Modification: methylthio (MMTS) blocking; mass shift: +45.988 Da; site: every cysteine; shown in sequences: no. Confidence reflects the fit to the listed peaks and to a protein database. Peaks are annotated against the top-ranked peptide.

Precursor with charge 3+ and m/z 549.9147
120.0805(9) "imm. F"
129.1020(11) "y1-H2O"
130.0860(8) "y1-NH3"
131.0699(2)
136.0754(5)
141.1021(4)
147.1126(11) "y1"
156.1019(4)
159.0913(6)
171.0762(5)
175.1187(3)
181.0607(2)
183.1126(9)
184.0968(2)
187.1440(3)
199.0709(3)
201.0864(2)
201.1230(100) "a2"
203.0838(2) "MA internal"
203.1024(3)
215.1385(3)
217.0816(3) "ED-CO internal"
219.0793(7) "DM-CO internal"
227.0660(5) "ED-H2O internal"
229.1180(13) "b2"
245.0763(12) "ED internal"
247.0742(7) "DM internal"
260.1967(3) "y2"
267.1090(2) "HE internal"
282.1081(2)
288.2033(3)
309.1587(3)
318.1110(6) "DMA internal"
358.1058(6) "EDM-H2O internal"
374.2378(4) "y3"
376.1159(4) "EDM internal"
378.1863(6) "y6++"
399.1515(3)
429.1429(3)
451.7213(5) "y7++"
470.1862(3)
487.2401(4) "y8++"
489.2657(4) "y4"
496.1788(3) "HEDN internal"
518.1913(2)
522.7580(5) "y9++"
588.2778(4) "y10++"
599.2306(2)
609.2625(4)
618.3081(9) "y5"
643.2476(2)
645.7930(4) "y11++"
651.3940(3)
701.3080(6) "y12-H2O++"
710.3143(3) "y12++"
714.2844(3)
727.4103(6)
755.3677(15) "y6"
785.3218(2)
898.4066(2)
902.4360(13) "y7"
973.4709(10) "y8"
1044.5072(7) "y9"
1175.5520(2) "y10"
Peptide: DLEDMAAFHEDNLK (99%)
Formula: C70H106N18O26S; Precursor error: -1.4 ppm; Matched intensity: 76%; Bond coverage: 12 of 13; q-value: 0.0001; Observed mass: 1646.722 Da

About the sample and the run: Organism(s): Marchantia polymorpha. Proteolytic enzyme: trypsin. How were the spectra acquired? On Orbitrap Exploris 480, using HCD.